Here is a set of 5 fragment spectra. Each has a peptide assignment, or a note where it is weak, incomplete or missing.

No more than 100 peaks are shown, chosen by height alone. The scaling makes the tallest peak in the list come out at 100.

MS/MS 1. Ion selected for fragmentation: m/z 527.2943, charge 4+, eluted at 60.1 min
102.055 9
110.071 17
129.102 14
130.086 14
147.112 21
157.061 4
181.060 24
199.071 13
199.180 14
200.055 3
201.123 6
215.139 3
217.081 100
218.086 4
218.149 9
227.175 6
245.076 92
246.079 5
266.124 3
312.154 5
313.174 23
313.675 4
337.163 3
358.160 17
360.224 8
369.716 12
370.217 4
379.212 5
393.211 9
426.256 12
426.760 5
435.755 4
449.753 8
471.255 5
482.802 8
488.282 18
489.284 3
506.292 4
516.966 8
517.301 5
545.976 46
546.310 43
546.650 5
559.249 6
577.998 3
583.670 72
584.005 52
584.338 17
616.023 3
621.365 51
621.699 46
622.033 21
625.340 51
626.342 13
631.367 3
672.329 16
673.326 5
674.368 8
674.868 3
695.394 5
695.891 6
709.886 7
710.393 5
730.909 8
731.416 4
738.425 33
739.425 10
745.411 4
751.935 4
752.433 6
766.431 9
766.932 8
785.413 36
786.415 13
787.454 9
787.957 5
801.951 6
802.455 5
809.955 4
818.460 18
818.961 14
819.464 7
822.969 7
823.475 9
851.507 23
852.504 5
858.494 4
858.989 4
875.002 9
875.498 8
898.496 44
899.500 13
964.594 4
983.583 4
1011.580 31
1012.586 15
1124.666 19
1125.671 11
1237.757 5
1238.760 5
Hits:
1. DELLSARDEILLLHQAAAK - 99%
PTMs: none
Elemental formula: C92H156N26O30
Cleavages seen: 13 of 18
Measured neutral mass: 2105.148 Da
Identified fragments: 217.081 a2, 245.076 b2, 583.670 y16+++, 584.005 y16+++ M+1, 621.365 y17+++, 625.340 y6, 621.699 y17+++ M+1, 545.976 y15+++, 546.310 y15+++ M+1, 785.413 b7, 738.425 y7, 313.174 y6++, 851.507 y8, 147.112 y1, 622.033 y17+++ M+2, 488.282 y5, 818.460 y15++, 110.071 imm. H, 358.160 b3, 584.338 y16+++ M+2, 129.102 y1-H2O, 199.180 internal-LL-CO, 818.961 y15++ M+1, 130.086 y1-NH3, 626.342 y6 M+1, 786.415 b7 M+1, 369.716 y7++, 426.256 y8++, 739.425 y7 M+1, 875.002 y16++, 218.149 y2, 102.055 imm. E, 766.431 y14-NH3++, 393.211 b7++, 482.802 y9++, 360.224 y4, 730.909 y13-NH3++, 766.932 y14-NH3++ M+1, 875.498 y16++ M+1, 516.966 y14+++, 819.464 y15++ M+2, 227.175 internal-LL, 201.123 y2-NH3, 852.504 y8 M+1, 246.079 b2 M+1, 471.255 y5-NH3, 426.760 y8++ M+1, 517.301 y14+++ M+1, 313.675 y6++ M+1, 731.416 y13-NH3++ M+1, 964.594 y9, 370.217 y7++ M+1, 218.086 a2 M+1, 489.284 y5 M+1, 337.163 internal-HQA, 266.124 internal-HQ

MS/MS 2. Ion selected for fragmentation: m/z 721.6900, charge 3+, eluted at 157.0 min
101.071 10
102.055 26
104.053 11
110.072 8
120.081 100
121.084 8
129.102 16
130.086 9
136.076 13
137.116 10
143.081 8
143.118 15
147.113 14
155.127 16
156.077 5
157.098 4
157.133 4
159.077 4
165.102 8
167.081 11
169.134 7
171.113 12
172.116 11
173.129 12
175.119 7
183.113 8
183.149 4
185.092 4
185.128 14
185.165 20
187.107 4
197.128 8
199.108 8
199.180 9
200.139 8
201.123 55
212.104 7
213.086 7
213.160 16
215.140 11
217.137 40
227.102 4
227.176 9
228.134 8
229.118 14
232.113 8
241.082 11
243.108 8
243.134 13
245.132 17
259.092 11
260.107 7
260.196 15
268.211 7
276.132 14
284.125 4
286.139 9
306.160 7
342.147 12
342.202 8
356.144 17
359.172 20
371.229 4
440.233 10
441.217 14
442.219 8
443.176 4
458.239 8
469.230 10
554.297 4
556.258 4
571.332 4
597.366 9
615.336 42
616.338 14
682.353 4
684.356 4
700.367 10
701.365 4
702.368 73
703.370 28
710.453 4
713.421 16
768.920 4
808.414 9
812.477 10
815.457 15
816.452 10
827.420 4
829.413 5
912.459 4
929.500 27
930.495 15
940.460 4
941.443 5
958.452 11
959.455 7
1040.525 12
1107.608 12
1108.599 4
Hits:
1. QMVVLEEEFQ[Deamidated]NISPEELK - 75%
2. QMVVLEEEFQNISPEELK as its M+1 isotope - 20%
The extra dalton could be deamidation or an isotope peak.
Measured neutral mass: 2162.048 Da
Identified fragments under the best match: 120.081 imm. F, 702.368 y6, 201.123 internal-IS, 615.336 y5, 703.370 y6 M+1, 929.500 y8, 102.055 imm. E, 359.172 b3, 185.165 internal-VL-CO, 356.144 internal-PEE, 129.102 y1-H2O, 213.160 internal-VL, 815.457 y7, 260.196 y2, 616.338 y5 M+1, 147.113 y1, 441.217 b4-NH3, 243.134 internal-LE, 342.147 b3-NH3, 173.129 internal-IS-CO, 1040.525 y9-H2O, 259.092 internal-EE, 958.452 b8, 241.082 internal-EE-H2O, 104.053 imm. M, 167.081 internal-SP-H2O, 215.140 internal-LE-CO, 101.071 a1, 469.230 internal-PEEL, 440.233 b4-H2O, 700.367 b6, 130.086 y1-NH3, 342.202 internal-VLE, 183.113 internal-IS-H2O, 232.113 a2, 200.139 internal-NI-CO, 458.239 b4, 199.108 internal-PE-CO, 442.219 b4-NH3 M+1, 228.134 internal-NI, 121.084 imm. F M+1, 959.455 b8 M+1, 260.107 b2, 941.443 b8-NH3, 829.413 b7, 684.356 y6-H2O, 940.460 b8-H2O, 571.332 b5, 371.229 y3-H2O, 227.102 internal-PE, 443.176 internal-SPEE, 912.459 y8-NH3, 554.297 b5-NH3, 701.365 b6 M+1, 682.353 b6-H2O, 157.098 internal-SP-CO, 185.092 internal-SP

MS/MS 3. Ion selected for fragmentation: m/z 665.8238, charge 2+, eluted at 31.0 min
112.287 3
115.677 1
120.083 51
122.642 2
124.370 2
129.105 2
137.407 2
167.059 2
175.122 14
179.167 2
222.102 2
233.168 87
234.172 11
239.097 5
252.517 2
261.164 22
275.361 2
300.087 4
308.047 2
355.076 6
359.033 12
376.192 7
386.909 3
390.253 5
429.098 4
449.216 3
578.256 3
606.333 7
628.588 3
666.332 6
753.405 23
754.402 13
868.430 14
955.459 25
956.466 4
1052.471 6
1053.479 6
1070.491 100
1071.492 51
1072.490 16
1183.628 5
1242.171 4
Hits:
1. FIDSDFSESKR - 99%
PTMs: none
Elemental formula: C58H87N15O21
Cleavages seen: 7 of 10
Measured neutral mass: 1329.633 Da
Identified fragments: 1070.491 y9, 233.168 a2, 120.083 imm. F, 1071.492 y9 M+1, 955.459 y8, 753.405 y6, 261.164 b2, 1072.490 y9 M+2, 868.430 y7, 175.122 y1, 754.402 y6 M+1, 234.172 a2 M+1, 376.192 b3, 606.333 y5, 390.253 y3, 956.466 y8 M+1, 578.256 b5

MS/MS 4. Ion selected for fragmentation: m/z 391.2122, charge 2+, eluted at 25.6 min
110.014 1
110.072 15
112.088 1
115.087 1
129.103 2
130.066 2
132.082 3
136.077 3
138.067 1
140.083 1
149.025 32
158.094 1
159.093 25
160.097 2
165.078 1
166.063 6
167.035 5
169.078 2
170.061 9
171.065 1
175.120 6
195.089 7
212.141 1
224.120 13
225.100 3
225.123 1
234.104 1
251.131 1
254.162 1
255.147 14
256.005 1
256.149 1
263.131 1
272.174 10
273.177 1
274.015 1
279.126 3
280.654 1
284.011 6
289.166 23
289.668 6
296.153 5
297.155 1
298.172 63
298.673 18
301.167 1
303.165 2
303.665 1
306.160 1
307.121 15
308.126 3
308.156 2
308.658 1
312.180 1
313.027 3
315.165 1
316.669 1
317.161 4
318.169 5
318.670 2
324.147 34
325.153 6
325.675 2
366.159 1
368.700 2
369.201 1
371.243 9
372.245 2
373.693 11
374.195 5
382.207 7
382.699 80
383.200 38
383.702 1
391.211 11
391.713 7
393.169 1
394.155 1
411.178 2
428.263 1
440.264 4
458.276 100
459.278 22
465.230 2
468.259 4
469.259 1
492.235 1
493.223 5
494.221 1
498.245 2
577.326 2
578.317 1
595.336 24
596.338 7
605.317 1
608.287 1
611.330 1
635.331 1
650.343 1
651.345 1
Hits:
1. WHSVPR - 99%
PTMs: none
Elemental formula: C36H52N12O8
Cleavages seen: 5 of 5
Measured neutral mass: 780.410 Da
Identified fragments: 458.276 y4, 382.699 prec-NH3++, 298.172 y5++, 383.200 prec-NH3++ M+1, 324.147 b2, 159.093 imm. W, 595.336 y5, 289.166 y5-H2O++, 459.278 y4 M+1, 298.673 y5++ M+1, 110.072 imm. H, 255.147 y2-NH3, 391.211 prec++, 272.174 y2, 371.243 y3, 596.338 y5 M+1, 382.207 prec-H2O++, 391.713 prec++ M+1, 175.120 y1, 289.668 y5-H2O++ M+1, 325.153 b2 M+1, 296.153 a2, 440.264 y4-H2O, 225.100 internal-HS, 577.326 y5-H2O, 160.097 imm. W M+1, 411.178 b3, 372.245 y3 M+1, 158.094 y1-NH3, 383.702 prec-NH3++ M+2, 256.149 y2-NH3 M+1, 112.088 imm. R-NH3, 492.235 b4-H2O, 273.177 y2 M+1, 393.169 b3-H2O, 297.155 a2 M+1, 254.162 y2-H2O

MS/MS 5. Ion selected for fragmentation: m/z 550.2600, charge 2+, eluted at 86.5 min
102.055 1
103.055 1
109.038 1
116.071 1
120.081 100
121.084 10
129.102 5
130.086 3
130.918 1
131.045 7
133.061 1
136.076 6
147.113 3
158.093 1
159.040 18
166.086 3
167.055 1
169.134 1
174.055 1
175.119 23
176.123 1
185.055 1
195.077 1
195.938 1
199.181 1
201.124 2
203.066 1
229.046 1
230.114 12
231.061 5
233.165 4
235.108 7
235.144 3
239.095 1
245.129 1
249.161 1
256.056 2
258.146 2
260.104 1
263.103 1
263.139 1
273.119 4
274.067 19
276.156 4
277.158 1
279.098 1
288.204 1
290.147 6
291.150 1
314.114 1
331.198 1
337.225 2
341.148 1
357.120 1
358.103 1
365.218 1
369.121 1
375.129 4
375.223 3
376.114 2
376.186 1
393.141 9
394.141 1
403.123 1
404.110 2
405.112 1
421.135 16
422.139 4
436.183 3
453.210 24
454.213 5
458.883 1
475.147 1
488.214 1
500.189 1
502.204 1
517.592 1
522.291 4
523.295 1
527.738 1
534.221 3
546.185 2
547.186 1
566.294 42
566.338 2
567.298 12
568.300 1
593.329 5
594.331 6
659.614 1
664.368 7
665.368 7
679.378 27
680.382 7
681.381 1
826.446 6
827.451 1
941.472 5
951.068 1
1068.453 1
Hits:
1. [Carbamyl]-DDFLIYDR - 99%
PTMs: carbamylation on the N-terminus
Elemental formula: C49H70N12O17
Cleavages seen: 7 of 7
Measured neutral mass: 1098.505 Da
Identified fragments: 120.081 imm. F, 566.294 y4, 679.378 y5, 453.210 y3, 175.119 y1, 274.067 b2, 159.040 b1, 421.135 b3, 567.298 y4 M+1, 121.084 imm. F M+1, 393.141 a3, 680.382 y5 M+1, 235.108 internal-DF-CO, 131.045 a1, 290.147 y2, 136.076 imm. Y, 826.446 y6, 454.213 y3 M+1, 941.472 y7, 273.119 y2-NH3, 422.139 b3 M+1, 436.183 y3-NH3, 534.221 b4, 256.056 b2-H2O, 263.103 internal-DF, 827.451 y6 M+1, 158.093 y1-NH3, 394.141 a3 M+1, 176.123 y1 M+1, 291.150 y2 M+1, 403.123 b3-H2O, 681.381 y5 M+2, 279.098 internal-YD, 568.300 y4 M+2, 376.186 internal-DFL

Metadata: The sample material stems from Homo sapiens. Proteolytic enzyme: trypsin. Peptides were fragmented with HCD.